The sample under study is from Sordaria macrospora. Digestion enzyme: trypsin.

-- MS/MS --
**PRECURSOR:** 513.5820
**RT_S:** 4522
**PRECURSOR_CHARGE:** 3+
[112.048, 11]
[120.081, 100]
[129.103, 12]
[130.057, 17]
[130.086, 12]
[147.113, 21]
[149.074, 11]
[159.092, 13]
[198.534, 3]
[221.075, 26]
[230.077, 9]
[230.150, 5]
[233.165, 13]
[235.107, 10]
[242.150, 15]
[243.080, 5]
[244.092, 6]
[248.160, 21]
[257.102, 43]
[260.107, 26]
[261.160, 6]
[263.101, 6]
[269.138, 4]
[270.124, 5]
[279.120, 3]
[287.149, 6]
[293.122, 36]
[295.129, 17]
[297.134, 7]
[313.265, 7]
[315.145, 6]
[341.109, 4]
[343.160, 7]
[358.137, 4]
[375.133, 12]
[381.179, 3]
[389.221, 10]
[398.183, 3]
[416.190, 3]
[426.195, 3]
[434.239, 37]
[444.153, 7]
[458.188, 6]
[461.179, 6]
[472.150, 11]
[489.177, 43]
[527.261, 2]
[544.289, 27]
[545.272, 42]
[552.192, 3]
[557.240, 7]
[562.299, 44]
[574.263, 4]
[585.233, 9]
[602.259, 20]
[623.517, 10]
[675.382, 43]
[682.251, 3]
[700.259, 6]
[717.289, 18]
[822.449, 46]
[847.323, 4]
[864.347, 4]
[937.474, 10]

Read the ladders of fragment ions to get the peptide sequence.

Taking the precursor at m/z 513.5820 with its charge of 3+, we get a neutral mass of 1537.724 Da.

y series | from C-terminus | start H2O + H+ (19.018):
y1 147.113: +128.095 = K
y2 248.160: +101.047 = T
y3 434.239: +186.079 = W
y4 562.299: +128.060 = Q
y5 675.382: +113.083 = L/I
y6 822.449: +147.067 = F
y7 937.474: +115.025 = D
The last y ion falls 601.26 short of MH+, which corresponds to an unassigned stretch

b series read N-terminus first; origin at a proton (1.007):
b2 260.107: +259.100 = possibly C(+57.02) + V, or M + Q
b3 375.133: +115.026 = D
b4 489.177: +114.044 = N
b5 602.259: +113.082 = L/I
b6 717.289: +115.030 = D
b7 864.347: +147.058 = F

From these steps alone: [gap 259.100]DNLDFLQWTK. Each L may be isoleucine.

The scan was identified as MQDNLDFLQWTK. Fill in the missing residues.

The gap of 259.100 is MQ, calculated 259.099.
Its calculated mass is 1537.724 Da, and the precursor gives 1537.724.

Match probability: 99%
Ions assigned: 120.081 -> imm F, 129.103 -> y1-H2O, 130.086 -> y1-NH3, 147.113 -> y1, 159.092 -> imm W, 230.077 -> DN internal, 230.150 -> y2-H2O, 233.165 -> FL-CO internal, 235.107 -> DF-CO internal, 242.150 -> LQ internal, 243.080 -> b2-NH3, 244.092 -> QD internal, 248.160 -> y2, 260.107 -> b2, 261.160 -> FL internal, 263.101 -> DF internal, 287.149 -> QW-CO internal, 315.145 -> QW internal, 343.160 -> DNL internal, 358.137 -> QDN internal, 375.133 -> b3, 389.221 -> FLQ internal, 398.183 -> QWT-H2O internal, 416.190 -> QWT internal, 434.239 -> y3, 458.188 -> DNLD internal, 461.179 -> a4, 472.150 -> b4-NH3, 489.177 -> b4, 544.289 -> y4-H2O, 545.272 -> y4-NH3, 562.299 -> y4, 574.263 -> a5, 585.233 -> b5-NH3, 602.259 -> b5, 675.382 -> y5, 700.259 -> b6-NH3, 717.289 -> b6, 822.449 -> y6, 847.323 -> b7-NH3, 864.347 -> b7, 937.474 -> y7